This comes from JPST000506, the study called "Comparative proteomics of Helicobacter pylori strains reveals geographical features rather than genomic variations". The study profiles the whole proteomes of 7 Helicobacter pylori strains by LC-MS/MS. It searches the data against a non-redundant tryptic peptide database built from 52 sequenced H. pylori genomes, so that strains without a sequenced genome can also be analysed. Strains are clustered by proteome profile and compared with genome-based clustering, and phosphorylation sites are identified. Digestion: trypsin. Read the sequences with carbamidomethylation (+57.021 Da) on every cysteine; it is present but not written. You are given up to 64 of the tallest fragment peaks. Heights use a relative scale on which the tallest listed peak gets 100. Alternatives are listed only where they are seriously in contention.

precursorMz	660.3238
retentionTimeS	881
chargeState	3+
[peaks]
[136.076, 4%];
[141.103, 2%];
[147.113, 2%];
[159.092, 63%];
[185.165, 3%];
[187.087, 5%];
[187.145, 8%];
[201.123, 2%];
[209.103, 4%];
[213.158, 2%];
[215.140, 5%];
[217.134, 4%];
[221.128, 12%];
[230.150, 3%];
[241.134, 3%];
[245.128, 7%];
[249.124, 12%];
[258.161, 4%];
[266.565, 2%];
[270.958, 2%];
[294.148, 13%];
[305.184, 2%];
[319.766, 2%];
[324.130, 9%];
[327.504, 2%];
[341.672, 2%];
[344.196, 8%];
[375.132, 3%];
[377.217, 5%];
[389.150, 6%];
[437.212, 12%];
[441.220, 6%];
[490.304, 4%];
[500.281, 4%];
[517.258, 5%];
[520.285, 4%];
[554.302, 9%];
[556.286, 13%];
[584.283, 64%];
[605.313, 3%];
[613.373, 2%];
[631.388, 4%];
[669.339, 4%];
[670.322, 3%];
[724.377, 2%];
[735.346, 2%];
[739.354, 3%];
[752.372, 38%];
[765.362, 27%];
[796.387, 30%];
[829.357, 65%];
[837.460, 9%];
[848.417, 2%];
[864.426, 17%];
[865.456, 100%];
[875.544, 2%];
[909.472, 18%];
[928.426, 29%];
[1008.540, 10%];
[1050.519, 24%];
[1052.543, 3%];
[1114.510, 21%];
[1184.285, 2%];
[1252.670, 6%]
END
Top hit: AHDLFPALWVCDLFM(+15.99)K
Match confidence: very high, 99%
Close rivals: none
Chemical formula: C93H135N21O23S2
Monoisotopic mass: 1977.9481 Da
Precursor mass error: +0.7 ppm
Intensity explained: 72%
Bonds covered: 12 of 15
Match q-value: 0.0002
Neutral mass: 1977.950 Da
Assigned peaks: 147.11 is y1 | 294.15 is y2 | 441.22 is y3 | 554.30 is y4 | 829.36 is y6 | 928.43 is y7 | 1114.51 is y8 | 209.10 is b2 | 324.13 is b3 | 437.21 is b4 | 584.28 is b5 | 752.37 is b7 | 865.46 is b8 | 230.15 is y2-64 | 377.22 is y3-64 | 490.30 is y4-64 | 765.36 is y6-64 | 864.43 is y7-64 | 556.29 is a5 | 724.38 is a7 | 837.46 is a8 | 217.13 is int FP-28 | 245.13 is int FP | 375.13 is int VCD | 389.15 is int CDL | 159.09 is Imm-W